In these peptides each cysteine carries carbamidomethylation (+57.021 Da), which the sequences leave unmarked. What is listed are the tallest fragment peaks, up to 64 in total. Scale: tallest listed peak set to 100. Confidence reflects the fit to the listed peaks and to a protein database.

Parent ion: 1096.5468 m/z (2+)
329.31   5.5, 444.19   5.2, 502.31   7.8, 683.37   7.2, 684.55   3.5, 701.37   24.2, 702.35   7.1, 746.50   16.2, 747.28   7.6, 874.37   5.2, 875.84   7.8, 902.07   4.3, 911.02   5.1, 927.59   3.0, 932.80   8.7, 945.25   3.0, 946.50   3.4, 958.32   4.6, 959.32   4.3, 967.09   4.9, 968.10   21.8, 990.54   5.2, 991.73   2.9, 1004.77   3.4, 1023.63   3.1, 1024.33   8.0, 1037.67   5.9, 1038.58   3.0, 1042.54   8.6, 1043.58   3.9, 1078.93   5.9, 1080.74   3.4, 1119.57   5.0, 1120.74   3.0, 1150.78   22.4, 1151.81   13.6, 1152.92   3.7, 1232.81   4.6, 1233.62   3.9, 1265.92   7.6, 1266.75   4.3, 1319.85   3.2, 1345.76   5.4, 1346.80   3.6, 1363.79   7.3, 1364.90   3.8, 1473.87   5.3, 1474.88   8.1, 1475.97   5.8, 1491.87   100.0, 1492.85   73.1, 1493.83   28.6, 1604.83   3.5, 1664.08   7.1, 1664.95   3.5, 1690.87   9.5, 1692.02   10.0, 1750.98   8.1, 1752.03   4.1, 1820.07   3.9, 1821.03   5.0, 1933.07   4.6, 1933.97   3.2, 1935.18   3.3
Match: WAALSGDPEDIYRTDELIK, probability 99%
Modifications: none
Molecular formula: C98H150N24O33
Intensity explained: 69%
Backbone bonds with an ion: 10 of 18
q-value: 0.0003
Organism: Thermaerobacillus caldiproteolyticus
Stretches of unproven order: W1-A2, S5-D7, P8-E9, Y12-D15, E16-L17
Peak assignments:
- y4, 502.31
- y8, 1037.67
- y9, 1150.78
- y10, 1265.92
- y12, 1491.87
- y12(2+), 746.50
- y15, 1750.98
- y16(2+), 932.80
- y17(2+), 968.10
- b3, 329.31
- b7, 701.37
- b9, 927.59
- b10, 1042.54
- b15, 1690.87
- b17, 1933.07
- b17(2+), 967.09
- b18(2+), 1023.63
- y12-18, 1473.87
- b7-18, 683.37
- b13 or y12-17, 1474.88
- b7-18 iso1, 684.55
- b7 iso1, 702.35
- y8 iso1, 1038.58
- b10 iso1, 1043.58
- y9 iso1, 1151.81
- y10 iso1, 1266.75
- y12 iso1, 1492.85
- b15 iso1, 1692.02
- y15 iso1, 1752.03
- b17 iso1, 1933.97

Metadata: The analysed material came from Thermaerobacillus caldiproteolyticus. Sample details: strain: 1A02591; material: culture supernatant (secretome); medium: casein medium (0.3% casein, 0.2% yeast extract, artificial seawater, pH 7.5); time: 12 h growth at 55°C; extract: TCA/acetone precipitated proteins, trypsin digest; genome: JAEILW000000000. The peptides come from proteins digested with trypsin. These are CID spectra acquired on LTQ Orbitrap Elite. Expect fragment mass errors of up to 0.5 m/z.